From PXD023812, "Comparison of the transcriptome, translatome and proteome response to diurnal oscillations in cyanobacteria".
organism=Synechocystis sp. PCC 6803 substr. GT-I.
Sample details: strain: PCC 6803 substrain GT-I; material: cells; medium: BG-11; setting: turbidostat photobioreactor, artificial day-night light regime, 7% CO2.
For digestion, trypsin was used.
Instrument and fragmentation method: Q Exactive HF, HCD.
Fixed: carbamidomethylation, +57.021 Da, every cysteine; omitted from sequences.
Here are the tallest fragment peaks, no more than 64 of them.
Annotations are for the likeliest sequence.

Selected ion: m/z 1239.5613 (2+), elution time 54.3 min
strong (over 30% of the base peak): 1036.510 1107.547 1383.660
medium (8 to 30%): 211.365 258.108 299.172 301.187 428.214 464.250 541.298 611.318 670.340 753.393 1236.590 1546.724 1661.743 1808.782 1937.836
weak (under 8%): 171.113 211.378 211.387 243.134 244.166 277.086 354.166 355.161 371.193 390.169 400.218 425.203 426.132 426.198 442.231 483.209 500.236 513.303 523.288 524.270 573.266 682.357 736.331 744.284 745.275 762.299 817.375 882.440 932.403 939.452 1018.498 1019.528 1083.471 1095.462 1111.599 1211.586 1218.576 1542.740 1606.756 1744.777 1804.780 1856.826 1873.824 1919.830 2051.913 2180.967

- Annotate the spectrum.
  y2+ +PK	244.166
y3+ +G	301.187
y4+ +Y	464.250
y5+ +F	611.318
y6+ +A	682.357
y7+ +A	753.393
y8+ +E	882.440
y9+ +G	939.452
y10+ +P	1036.510
y11+ +A	1107.547
y12+ +E	1236.590
y13+ +F	1383.660
y14+ +Y	1546.724
y15+ +D	1661.743
y16+ +M[Oxidation]	1808.782
y17+ +E	1937.836
b2+ +AV	171.113
b3+ +Q	299.172
b4+ +E	428.214
b5+ +L	541.298
b6+ +E	670.340
b7+ +M[Oxidation]	817.375
b8+ +D	932.403
b9+ +Y	1095.462
y10-H2O+	1018.498
y12-H2O+	1218.576
y16-CH4SO+	1744.777
y17-CH4SO+	1873.824
y17-H2O+	1919.830
b5-H2O+	523.288
b5-NH3+	524.270
a4+	400.218
a5+	513.303
EL internal	243.134
QE internal	258.108
EM[Oxidation] internal	277.086
EAPG internal	355.161
QEL internal	371.193
LEM[Oxidation] internal	390.169
M[Oxidation]DY internal	426.132
PGEAA internal	426.198
QELE internal	500.236
PGEAAF internal	573.266

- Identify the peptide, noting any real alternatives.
    AVQELEM[Oxidation]DYFEAPGEAAFYGPK [firm, 99%]

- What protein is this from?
  Threonine--tRNA ligase (thrS, Q55806), residues 409 to 430.

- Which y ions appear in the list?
  y2, y3, y4, y5, y6, y7, y8, y9, y10, y11, y12, y13, y14, y15, y16 and y17.

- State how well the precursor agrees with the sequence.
  The theoretical value, m/z 1239.5621, yields a relative error of -0.7 ppm.

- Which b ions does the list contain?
  b2, b3, b4, b5, b6, b7, b8 and b9.